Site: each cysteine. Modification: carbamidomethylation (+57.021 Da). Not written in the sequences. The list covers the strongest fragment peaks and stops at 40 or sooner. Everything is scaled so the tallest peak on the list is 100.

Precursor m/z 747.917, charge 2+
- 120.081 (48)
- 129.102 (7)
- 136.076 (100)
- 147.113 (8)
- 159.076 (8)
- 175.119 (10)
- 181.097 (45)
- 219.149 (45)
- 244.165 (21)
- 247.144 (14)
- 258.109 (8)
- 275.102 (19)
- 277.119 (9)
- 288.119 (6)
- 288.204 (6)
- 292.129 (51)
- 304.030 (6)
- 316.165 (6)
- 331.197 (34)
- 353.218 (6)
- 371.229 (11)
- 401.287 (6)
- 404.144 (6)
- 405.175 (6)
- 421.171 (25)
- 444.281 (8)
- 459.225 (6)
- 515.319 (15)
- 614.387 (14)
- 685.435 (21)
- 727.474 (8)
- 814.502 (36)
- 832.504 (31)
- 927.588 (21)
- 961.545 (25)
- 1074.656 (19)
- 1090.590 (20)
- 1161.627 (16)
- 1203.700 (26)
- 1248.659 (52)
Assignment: YQEFISIVAISPK (confidence 0.99)
PTMs: none | Monoisotopic mass: 1493.8130 Da | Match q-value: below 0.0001 | Protein's organism: Helicobacter cinaedi | Precursor neutral mass: 1493.819 Da | Order not fixed by the main ion series: Y1-Q2
Matched peaks: immonium F 120.081, y1-H2O 129.102, immonium Y 136.076, y1 147.113, y2 244.165, int(QE) 258.109, b2-NH3 275.102, int(EF) 277.119, b2 292.129, y3 331.197, int(SIVA) 371.229, b3-NH3 404.144, int(QEF) 405.175, b3 421.171, y4 444.281, y5 515.319, y6 614.387, y7 727.474, y8 814.502, y9 927.588, y10 1074.656, y11 1203.700

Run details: The biological source of the sample is Helicobacter cinaedi CCUG 18818 = ATCC BAA-847. Digestion: trypsin. Data acquired on Q Exactive HF.